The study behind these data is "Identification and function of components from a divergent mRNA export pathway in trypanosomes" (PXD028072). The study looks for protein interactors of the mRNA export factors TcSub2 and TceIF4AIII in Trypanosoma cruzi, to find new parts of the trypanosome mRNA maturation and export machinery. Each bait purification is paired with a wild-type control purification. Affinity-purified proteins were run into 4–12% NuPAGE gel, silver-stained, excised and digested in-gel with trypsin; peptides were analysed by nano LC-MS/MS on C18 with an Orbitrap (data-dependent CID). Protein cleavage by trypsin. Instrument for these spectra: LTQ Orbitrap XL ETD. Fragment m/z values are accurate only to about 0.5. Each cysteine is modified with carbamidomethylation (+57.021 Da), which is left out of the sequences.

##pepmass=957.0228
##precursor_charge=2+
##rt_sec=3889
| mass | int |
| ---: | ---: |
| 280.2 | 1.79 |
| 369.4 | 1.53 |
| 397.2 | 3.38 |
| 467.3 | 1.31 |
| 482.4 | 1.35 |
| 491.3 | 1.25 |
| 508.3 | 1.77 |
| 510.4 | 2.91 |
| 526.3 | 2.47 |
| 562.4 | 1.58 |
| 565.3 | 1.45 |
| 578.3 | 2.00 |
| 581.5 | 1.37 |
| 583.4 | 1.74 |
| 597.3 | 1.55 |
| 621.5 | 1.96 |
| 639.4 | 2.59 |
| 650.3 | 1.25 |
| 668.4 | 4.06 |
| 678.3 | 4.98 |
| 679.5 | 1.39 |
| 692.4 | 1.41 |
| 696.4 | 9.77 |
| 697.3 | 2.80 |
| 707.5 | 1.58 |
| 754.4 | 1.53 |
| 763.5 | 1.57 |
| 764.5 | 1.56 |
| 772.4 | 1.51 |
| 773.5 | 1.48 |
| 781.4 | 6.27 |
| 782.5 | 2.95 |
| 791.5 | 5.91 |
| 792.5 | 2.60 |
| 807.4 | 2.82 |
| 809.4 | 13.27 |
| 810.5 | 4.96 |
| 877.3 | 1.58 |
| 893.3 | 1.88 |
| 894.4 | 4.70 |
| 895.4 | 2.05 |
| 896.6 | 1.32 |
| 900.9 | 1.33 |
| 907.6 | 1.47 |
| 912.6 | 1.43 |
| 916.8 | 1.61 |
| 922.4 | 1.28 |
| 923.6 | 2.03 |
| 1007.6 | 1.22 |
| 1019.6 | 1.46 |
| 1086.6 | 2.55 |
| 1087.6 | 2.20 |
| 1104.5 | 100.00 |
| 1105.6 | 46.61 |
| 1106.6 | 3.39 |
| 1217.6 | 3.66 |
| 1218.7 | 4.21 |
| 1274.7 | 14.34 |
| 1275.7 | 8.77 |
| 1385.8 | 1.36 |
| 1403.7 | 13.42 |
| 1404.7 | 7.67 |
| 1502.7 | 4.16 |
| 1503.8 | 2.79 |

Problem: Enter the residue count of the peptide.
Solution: 19 amino acid residues.

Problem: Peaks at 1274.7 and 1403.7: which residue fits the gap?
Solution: The spacing comes out at 129.0. That corresponds to glutamate (E), residue mass 129.0.

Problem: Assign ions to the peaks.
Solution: y8 = 807.4; y9 +S = 894.4; y11 +PL = 1104.5; y12 +I = 1217.6; y13 +G = 1274.7; y14 +E = 1403.7; y15 +V = 1502.7; b5 = 510.4; b6 +E = 639.4; b7 +G = 696.4; b8 +I = 809.4; b10 +PL = 1019.6; b11 +S = 1106.6; y11-H2O = 1086.6; b7-H2O = 678.3; b8-H2O = 791.5; a7 = 668.4; a8 = 781.4; b7-H2O 13C = 679.5; b7 13C = 697.3; b8-H2O 13C = 792.5; b8 13C = 810.5; y9 13C = 895.4; y11 13C = 1105.6; y13 13C = 1275.7; y15 13C = 1503.8

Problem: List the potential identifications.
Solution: LPSLVEGIPLSSSAASAWK
Chance of being right: 99%
Competing matches: none

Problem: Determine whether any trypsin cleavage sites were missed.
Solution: No site was missed.

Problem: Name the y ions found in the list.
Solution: y8, y9, y11, y12, y13, y14 and y15.

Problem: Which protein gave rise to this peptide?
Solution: Chorein N-terminal domain-containing protein (TCDM_08064, V5BHK6), residues 649 to 667.